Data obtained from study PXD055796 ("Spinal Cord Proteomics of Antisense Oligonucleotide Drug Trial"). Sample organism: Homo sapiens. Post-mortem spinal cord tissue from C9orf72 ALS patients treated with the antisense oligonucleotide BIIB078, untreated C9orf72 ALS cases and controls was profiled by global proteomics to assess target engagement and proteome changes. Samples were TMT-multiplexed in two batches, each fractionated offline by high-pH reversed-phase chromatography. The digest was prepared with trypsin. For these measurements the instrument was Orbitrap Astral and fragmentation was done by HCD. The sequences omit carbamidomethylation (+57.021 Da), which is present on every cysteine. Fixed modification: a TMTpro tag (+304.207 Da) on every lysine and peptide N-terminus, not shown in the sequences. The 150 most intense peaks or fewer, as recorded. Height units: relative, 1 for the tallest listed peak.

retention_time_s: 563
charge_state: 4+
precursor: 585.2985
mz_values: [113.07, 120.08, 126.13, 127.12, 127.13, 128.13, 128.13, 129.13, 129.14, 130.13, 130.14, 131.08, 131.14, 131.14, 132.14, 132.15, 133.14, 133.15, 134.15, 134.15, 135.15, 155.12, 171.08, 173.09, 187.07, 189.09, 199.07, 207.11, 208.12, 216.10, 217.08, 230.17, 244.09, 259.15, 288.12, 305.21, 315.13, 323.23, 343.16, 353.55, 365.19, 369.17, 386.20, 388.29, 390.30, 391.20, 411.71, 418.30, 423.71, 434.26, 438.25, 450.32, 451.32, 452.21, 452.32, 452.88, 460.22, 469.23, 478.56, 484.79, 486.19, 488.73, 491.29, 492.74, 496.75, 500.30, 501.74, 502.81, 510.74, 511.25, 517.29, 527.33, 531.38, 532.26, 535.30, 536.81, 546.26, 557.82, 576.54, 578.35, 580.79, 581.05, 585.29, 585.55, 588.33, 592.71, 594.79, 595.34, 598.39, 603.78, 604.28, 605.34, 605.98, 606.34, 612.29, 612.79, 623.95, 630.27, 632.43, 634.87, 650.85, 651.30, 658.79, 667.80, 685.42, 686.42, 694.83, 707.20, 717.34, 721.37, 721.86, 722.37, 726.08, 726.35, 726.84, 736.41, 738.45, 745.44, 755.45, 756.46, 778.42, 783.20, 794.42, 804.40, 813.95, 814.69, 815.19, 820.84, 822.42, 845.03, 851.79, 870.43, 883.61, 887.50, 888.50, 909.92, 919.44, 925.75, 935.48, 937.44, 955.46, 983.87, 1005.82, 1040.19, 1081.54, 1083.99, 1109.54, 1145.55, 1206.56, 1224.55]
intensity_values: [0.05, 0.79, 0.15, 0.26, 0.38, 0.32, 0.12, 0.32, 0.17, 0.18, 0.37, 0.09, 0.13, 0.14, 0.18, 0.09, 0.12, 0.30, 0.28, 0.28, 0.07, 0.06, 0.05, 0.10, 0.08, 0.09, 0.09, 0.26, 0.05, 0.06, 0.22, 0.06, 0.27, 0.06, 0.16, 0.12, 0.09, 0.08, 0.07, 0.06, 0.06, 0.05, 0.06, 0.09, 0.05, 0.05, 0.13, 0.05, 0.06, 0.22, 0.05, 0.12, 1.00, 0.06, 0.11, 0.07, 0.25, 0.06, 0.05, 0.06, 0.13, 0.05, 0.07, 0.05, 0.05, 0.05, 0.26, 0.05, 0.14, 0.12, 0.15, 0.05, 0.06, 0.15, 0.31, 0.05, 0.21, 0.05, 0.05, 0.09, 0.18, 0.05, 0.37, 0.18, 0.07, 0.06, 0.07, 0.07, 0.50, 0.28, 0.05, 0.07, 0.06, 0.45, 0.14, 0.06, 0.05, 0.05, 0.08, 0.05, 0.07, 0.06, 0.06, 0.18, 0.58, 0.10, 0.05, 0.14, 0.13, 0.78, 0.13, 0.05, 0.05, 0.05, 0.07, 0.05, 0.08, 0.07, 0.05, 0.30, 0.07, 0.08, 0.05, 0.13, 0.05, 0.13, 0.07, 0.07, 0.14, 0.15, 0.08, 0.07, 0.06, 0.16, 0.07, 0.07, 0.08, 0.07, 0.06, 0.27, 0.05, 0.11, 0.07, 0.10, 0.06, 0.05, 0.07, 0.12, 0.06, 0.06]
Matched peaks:
451.32	y1
598.39	y2
685.42	y3
756.46	y4
887.50	y5
557.82	y7 2+
650.85	y9 2+
535.30	b2
606.34	b3
721.37	b4
822.42	b5
937.44	b6
1224.55	b9
738.45	y4-H2O
517.29	b2-H2O
588.33	b3-H2O
804.40	b5-H2O
794.42	a5
580.79	p-H2O 4+
585.29	p 4+
173.09	TA internal
187.07	AD internal
189.09	DT-CO internal
199.07	DT-H2O internal
216.10	DQ-CO internal
217.08	DT internal
244.09	DQ internal
288.12	TAD internal
315.13	ADQ internal
343.16	DQV internal
120.08	immonium F
305.21	cleaved tag
126.13	reporter
127.12	reporter
127.13	reporter
128.13	reporter
128.13	reporter
129.13	reporter
129.14	reporter
130.13	reporter
130.14	reporter
131.14	reporter
131.14	reporter
132.14	reporter
132.15	reporter
133.14	reporter
133.15	reporter
134.15	reporter
134.15	reporter
135.15	reporter
452.32	y1 iso1
581.05	p-H2O 4+ iso1
585.55	p 4+ iso1
686.42	y3 iso1
722.37	b4 iso1
888.50	y5 iso1
Suggested sequence: ETADTDTADQVMASFK [firm, 99%]
PTMs: only the fixed ones
Chemical formula: C87[13C]14H162N20[15N]4O36S
Theoretical neutral mass: 2337.1655 Da
Precursor mass error: -0.3 ppm
Bond coverage: 12 of 15
Protein: Alpha-actinin-1 (ACTN1, P12814)
Protein positions: 819-834